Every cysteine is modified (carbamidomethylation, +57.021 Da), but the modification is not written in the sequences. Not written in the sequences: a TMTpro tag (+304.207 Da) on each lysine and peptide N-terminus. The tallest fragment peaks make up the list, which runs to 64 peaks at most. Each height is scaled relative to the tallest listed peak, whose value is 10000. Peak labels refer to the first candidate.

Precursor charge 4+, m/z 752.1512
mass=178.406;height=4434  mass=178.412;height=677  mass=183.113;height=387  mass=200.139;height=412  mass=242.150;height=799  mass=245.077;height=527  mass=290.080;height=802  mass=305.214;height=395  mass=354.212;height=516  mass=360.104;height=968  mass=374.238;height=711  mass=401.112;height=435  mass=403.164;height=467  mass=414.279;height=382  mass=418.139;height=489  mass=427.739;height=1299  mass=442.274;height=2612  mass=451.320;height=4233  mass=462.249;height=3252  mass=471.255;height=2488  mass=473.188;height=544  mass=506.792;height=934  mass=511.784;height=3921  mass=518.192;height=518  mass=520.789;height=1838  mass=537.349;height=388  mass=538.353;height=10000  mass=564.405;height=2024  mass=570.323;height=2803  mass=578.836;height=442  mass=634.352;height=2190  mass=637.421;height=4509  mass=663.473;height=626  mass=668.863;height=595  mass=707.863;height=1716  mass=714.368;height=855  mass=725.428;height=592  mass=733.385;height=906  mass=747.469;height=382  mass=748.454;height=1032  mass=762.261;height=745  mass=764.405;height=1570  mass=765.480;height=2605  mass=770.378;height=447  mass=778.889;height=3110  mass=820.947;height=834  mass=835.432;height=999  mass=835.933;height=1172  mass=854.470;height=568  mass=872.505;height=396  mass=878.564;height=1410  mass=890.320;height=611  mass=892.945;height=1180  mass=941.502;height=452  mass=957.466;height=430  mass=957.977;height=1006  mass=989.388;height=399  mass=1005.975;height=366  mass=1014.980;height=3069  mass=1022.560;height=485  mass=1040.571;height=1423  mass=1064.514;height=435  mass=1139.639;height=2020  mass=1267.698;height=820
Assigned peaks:
ion	m/z
y1 +K	451.320
y2 +S	538.353
y3 +V	637.421
y4 +Q	765.480
y5 +I	878.564
y9++	668.863
b1 +H	442.274
b4 +PSV	725.428
b5 +E	854.470
b5++	427.739
b6 +S	941.502
b6++	471.255
b7 +V	1040.571
b7++	520.789
b8 +V	1139.639
b8++	570.323
b9 +Q	1267.698
b9++	634.352
b10++ +C	714.368
b11++ +E	778.889
b12++ +I	835.432
b13++ +D	892.945
b14++ +E	957.466
b15++ +D	1014.980
b16++ +V	1064.514
y4-H2O	747.469
y4-NH3	748.454
y4-H2O++	374.238
b4-H2O++	354.212
b6-H2O++	462.249
b7-H2O	1022.560
b7-H2O++	511.784
b11-NH3++	770.378
b15-H2O++	1005.975
a1	414.279
int. IQ	242.150
int. DE	245.077
int. CE	290.080
int. DED	360.104
int. CEI	403.164
int. QCE	418.139
int. IDED	473.188
int. CEID	518.192
intact tag	305.214
b12++ M+1	835.933
Matches:
1. HPSVESVVQCEIDEDVIQVSK, high, 99%
Precursor mass error: +2.8 ppm
Cleavages seen: 18 of 20
Protein: Spermidine synthase (SRM, P19623)
Location: 114-134
Precursor neutral mass: 3004.576 Da

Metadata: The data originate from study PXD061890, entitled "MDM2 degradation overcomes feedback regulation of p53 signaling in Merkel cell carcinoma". This sample is of Homo sapiens origin. Proteins were digested with trypsin. Tandem mass spectra were obtained on Orbitrap Fusion Lumos by means of HCD fragmentation.